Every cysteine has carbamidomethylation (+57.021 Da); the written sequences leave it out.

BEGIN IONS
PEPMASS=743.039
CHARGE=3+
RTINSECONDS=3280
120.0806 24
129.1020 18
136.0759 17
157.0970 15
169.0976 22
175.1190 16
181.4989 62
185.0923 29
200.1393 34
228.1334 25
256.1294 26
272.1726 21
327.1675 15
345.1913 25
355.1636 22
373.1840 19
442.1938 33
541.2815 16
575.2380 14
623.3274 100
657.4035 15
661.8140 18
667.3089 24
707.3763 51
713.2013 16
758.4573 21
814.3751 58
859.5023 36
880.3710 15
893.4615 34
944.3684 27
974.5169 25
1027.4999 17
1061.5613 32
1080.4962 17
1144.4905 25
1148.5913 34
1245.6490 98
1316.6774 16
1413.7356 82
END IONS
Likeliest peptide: SPAADPAGFPAPSSDTTGSLKPR (almost certain, 98%)
Backbone bonds with an ion: 15 of 22 | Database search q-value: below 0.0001 | Source protein: Uncharacterized protein (TGME49_232680, A0A125YGE8) | Taxon: Toxoplasma gondii | Stretches of unproven order: S1-P2, P6-G8, S14-D15, G18-K21
Assigned peaks: 175.12 is y1+, 272.17 is y2+, 657.40 is y6+, 758.46 is y7+, 859.50 is y8+, 1061.56 is y10+, 1148.59 is y11+, 1245.65 is y12+, 623.33 is y12++, 1316.68 is y13+, 1413.74 is y14+, 707.38 is y14++, 893.46 is y18++, 185.09 is b2+, 256.13 is b3+, 327.17 is b4+, 442.19 is b5+, 667.31 is b8+, 814.38 is b9+, 157.10 is a2+, 228.13 is a3+, 169.10 is internal PA, 355.16 is internal PAAD, 541.28 is internal PAGFPA, 120.08 is immonium F

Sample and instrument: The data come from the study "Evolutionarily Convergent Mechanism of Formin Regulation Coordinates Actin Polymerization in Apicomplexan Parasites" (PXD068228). Organism: Toxoplasma gondii ME49. Sample conditions: strain: ME49; extract: in-gel tryptic digest. Proteins were subjected to digestion with trypsin. Measurements were performed with Orbitrap Eclipse as the instrument.